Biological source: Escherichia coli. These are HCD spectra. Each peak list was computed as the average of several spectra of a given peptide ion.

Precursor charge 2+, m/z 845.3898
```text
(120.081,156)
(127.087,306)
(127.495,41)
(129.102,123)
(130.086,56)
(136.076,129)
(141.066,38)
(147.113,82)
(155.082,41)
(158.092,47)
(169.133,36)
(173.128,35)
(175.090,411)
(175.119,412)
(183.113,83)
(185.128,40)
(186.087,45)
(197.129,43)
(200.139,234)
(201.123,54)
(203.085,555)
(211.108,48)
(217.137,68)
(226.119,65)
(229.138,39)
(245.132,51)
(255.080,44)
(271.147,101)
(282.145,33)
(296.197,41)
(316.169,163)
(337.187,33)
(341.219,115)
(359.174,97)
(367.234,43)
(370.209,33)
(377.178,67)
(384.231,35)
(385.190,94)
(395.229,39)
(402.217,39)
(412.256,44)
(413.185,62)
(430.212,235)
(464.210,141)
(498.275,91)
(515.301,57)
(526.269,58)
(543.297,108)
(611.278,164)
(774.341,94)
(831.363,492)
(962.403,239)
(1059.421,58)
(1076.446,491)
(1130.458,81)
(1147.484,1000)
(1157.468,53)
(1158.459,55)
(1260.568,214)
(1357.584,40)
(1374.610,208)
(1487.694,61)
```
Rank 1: AMLNIANMGYFSSDR [very strong]
Monoisotopic mass: 1688.7651 Da; Share of listed intensity explained: 76%; Protein match: Glycogen phosphorylase (glgP, P0AC86); Species: Escherichia coli
Annotated peaks: imm(F) 120.081; imm(Y) 136.076; y1-NH3 158.092; a2 175.090; y1 175.119; int. IA 185.128; int. AN 186.087; b2 203.085; int. ML-CO 217.137; int. ML 245.132; b3 316.169; int. LNI 341.219; int. MLN 359.174; y3 377.178; a4 402.217; int. LNIA 412.256; b4-NH3 413.185; b4 430.212; y4 464.210; a5 515.301; b5-NH3 526.269; b5 543.297; y5 611.278; y6 774.341; y7 831.363; y8 962.403; y9-NH3 1059.421; y9 1076.446; y10-NH3 1130.458; y10 1147.484; y11 1260.568; y12-NH3 1357.584; y12 1374.610; y13 1487.694